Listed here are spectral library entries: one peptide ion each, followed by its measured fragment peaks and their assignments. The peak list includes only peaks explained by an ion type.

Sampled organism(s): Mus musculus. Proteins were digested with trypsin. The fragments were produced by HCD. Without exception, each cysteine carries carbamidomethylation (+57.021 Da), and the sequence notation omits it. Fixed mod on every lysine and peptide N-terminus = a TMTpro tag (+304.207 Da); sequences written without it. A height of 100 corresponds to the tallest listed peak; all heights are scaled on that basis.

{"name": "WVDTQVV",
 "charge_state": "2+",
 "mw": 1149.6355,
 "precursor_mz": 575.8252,
 "masses": [189.087, 199.071, 212.103, 215.103, 217.082, 217.155, 230.114, 305.214, 327.130, 327.203, 345.141, 463.299, 491.294, 562.368, 590.362, 705.389, 778.441, 788.426, 806.437, 906.500, 916.484, 934.495, 1033.565],
 "heights": [4.5, 18.7, 7.8, 4.6, 6.7, 21.0, 16.4, 3.7, 6.3, 1.5, 2.3, 5.3, 50.2, 3.0, 62.8, 100.0, 2.9, 22.9, 32.6, 13.6, 17.4, 92.9, 2.5],
 "label": ["internal DT-28", "internal DT-18", "internal TQ-18", "internal VD", "internal DT", "y2", "internal TQ", "tag ion", "internal DTQ-18", "y3-18", "internal DTQ", "a1", "b1", "a2", "b2", "b3", "a4", "b4-18", "b4", "a5", "b5-18", "b5", "b6"]}
P(correct): 99%